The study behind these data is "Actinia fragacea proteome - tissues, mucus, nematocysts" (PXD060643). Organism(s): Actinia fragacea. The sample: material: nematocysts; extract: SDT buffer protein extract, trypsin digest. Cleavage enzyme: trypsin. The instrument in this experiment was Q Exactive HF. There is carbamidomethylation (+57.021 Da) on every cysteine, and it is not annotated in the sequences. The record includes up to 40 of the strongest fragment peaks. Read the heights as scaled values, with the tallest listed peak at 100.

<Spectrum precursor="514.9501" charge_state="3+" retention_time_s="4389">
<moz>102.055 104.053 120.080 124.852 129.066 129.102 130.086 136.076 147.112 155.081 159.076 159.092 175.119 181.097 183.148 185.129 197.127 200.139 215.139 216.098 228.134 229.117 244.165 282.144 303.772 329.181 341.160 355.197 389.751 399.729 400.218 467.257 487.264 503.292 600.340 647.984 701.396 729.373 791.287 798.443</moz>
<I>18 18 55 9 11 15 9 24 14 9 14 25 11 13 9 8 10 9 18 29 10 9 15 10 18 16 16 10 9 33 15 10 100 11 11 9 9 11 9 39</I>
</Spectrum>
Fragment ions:
147.112  y_1 +K
487.264  y_4 +PGW
701.396  y_6 +TI
798.443  y_7 +P
399.729  y_7 2+
216.098  b_2 +TN
329.181  b_3 +L
400.218  b_4 +A
129.102  y_1-H2O
130.086  y_1-NH3
155.081  int(PG)
185.129  int(LA)
197.127  int(LT-H2O)
200.139  int(NL-CO)
215.139  int(LT)
228.134  int(NL)
341.160  int(PGW)
104.053  Imm-M
159.092  Imm-W
Proposed peptide: TNLAMLTPTIPGWK
Match probability: 0.99
Modified residues: none
Monoisotopic mass: 1541.8276 Da
Error: +0.6 ppm
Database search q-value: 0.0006